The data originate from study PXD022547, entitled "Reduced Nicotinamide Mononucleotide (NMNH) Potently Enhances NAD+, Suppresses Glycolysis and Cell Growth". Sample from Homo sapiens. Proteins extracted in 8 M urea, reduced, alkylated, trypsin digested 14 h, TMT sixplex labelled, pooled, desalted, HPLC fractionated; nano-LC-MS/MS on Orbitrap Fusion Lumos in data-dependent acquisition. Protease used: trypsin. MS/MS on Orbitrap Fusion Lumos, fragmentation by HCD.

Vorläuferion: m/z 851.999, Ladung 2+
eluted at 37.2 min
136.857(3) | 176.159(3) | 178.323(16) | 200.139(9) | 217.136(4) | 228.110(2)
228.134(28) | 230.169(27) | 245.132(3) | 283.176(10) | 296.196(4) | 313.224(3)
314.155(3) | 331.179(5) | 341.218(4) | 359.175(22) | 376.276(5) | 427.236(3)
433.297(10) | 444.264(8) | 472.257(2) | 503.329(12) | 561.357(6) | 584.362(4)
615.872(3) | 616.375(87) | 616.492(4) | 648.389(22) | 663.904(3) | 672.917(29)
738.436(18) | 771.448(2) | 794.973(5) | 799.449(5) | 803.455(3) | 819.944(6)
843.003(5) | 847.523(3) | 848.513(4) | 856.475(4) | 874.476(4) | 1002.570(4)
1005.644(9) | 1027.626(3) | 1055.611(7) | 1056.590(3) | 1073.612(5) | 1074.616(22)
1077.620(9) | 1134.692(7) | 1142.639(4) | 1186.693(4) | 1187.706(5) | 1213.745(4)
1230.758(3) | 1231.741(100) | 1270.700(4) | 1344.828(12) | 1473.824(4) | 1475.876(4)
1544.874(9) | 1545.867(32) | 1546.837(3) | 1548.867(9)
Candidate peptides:
1) GGIMLPEK(+229.16)SQGK(+229.16): 99%
Share of listed intensity explained: 69%
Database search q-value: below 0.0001
Source protein: 10 kDa heat shock protein, mitochondrial (HSPE1, P61604)
Position in protein: 29-40
Annotation: y1 +K(+229.16) = 376.276, y2 +G = 433.297, y3 +Q = 561.357, y4 +S = 648.389, y5 +K(+229.16) = 1005.644, y6 +E = 1134.692, y7 +P = 1231.741, y7^2 = 616.375, y8 +L = 1344.828, y8^2 = 672.917, y9 +M = 1475.876, y9^2 = 738.436, y10^2 +I = 794.973, b3 +GGI = 228.134, b4 +M = 359.175, b5 +L = 472.257, b8 +PEK(+229.16) = 1055.611, b9 +S = 1142.639, b10 +Q = 1270.700, y7-H2O = 1213.745, y8-H2O^2 = 663.904, a3 = 200.139, a4 = 331.179, a5 = 444.264, prec-H2O^2 = 843.003, internal IM-CO = 217.136, internal IM = 245.132, internal PEK(+229.16) = 584.362, internal PEK(+229.16)SQ = 799.449, internal PEK(+229.16)SQG = 856.475, tag ion = 230.169